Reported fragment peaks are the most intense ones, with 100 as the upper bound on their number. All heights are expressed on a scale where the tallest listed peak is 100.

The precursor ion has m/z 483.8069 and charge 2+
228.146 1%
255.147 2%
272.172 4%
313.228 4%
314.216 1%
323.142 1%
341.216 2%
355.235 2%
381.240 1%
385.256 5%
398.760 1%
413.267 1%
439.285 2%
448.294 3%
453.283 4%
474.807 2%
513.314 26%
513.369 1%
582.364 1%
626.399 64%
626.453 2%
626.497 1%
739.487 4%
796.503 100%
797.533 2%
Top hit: AVGILQLPR
ID confidence: 99%
Close rivals: n/a
Modifications: none
Monoisotopic mass: 965.6022 Da
Explained intensity: 91%
Bond coverage: 7 of 8
Residues whose order the peaks leave open: P8-R9
Ions assigned: 255.15 y2-NH3, 272.17 y2, 341.22 b4, 355.24 int ILQ, 385.26 y3, 398.76 y7 2+, 448.29 y8 2+, 474.81 parent-H2O 2+, 513.31 y4, 582.36 b6, 626.40 y5, 739.49 y6, 796.50 y7

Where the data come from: Sample organism: Bos taurus. The study examines the gut microbiome of a herd of rewilded cattle foraging on forest plants, grasses and seaweeds, using metagenomics, metaproteomics and plant DNA sequencing. Faecal samples from one collection period were analysed by metaproteomics to see which forages are digested and how microbial functions look. Microbial cells washed off faeces with tert-butanol/Tween buffer, bead-beaten in SDS lysis buffer, cleaned by SDS-PAGE, in-gel trypsin digestion; nano-LC-MS/MS on a timsTOF Pro. Sample conditions: material: feces; setting: rewilded free-ranging herd, forest and coastal foraging; extract: microbial cell protein, in-gel tryptic digest. Digestion protease: trypsin. Note that the instrument was timsTOF Pro.